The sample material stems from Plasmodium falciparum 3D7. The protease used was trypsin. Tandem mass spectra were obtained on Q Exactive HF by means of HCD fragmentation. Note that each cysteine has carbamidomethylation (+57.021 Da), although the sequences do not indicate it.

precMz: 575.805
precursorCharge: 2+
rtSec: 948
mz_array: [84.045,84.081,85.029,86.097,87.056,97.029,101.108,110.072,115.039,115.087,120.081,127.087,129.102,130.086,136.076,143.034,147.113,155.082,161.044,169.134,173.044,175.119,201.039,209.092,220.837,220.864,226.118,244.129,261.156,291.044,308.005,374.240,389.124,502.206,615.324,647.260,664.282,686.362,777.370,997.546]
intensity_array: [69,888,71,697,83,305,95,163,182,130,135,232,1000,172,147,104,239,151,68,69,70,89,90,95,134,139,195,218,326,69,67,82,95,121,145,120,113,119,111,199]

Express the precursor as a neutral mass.
Taking the proton mass 1.00728 off the m/z and then multiplying by 2 gives 1149.595 Da.

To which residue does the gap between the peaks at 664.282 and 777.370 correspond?
The spacing of 113.088 matches leucine or isoleucine (L/I), whose residue mass is 113.084.

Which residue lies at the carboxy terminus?
Lysine (K)

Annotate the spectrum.
84.08 (immonium K-NH3) | 86.10 (immonium L/I) | 87.06 (immonium N) | 101.11 (a1) | 120.08 (immonium F) | 129.10 (y1-H2O) | 130.09 (y1-NH3) | 147.11 (y1) | 244.13 (y2-NH3) | 261.16 (y2) | 374.24 (y3) | 389.12 (int. CNN) | 502.21 (int. CNNI) | 647.26 (b5-NH3) | 664.28 (b5) | 777.37 (b6)

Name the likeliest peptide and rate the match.
KFCNNIINK
ID confidence: confident, 99%

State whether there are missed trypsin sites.
Missed cleavage count: 1; located after K1.

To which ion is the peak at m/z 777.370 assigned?
Ion b6 is the peak at m/z 777.370: the first 6 residues (KFCNNI), charge 1+.